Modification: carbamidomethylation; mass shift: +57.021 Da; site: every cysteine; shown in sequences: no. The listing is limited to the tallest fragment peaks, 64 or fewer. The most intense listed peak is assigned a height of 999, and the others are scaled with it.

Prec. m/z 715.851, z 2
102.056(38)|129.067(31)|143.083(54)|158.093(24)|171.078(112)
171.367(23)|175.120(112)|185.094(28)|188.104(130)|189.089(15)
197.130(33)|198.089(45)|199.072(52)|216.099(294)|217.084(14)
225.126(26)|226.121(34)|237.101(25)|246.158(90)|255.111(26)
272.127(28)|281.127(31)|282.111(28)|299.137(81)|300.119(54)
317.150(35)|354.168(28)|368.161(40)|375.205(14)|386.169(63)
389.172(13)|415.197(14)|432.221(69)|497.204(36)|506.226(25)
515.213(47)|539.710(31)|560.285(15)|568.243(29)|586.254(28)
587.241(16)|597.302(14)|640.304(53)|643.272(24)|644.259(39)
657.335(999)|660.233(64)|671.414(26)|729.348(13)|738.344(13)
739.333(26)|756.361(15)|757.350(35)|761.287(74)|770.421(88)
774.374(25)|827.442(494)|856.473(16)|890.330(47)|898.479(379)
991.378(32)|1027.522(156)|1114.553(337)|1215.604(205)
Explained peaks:
y1 +R: 175.120
y2 +A: 246.158
y3 +E: 375.205
y4 +G: 432.221
y5 +Q: 560.285
y6 +P: 657.335
y7 +L: 770.421
y8 +G: 827.442
y9 +A: 898.479
y10 +E: 1027.522
y11 +S: 1114.553
y12 +T: 1215.604
b2 +NT: 216.099
b3 +T: 317.150
b8: 774.374
y1-17: 158.093
y4-17: 415.197
y6-17: 640.304
b2-18: 198.089
b2-17: 199.072
b3-18: 299.137
b3-17: 300.119
b4-18: 386.169
b5-18: 515.213
b6-18: 586.254
b7-18: 643.272
b7-17: 644.259
b8-18: 756.361
a2: 188.104
int. AG: 129.067
int. TS-18: 171.078
int. TS: 189.089
int. SE: 217.084
int. PQ: 226.121
int. TSEA: 389.172
imm. E: 102.056
Match: NTTSEAGLPQGEAR
Match probability: 99%
Modifications: none
Molecular formula: C57H95N19O24
Theoretical neutral mass: 1429.6797 Da
Intensity explained: 83%
Backbone bonds with an ion: 12 of 13
Protein: RNA-binding protein Raly (RALY, Q9UKM9)
Precursor neutral mass: 1429.687 Da

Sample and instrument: The sample originates from Homo sapiens. Conditions of this sample: method: Q Exactive, LC-MS/MS. Peptide fragmentation: HCD.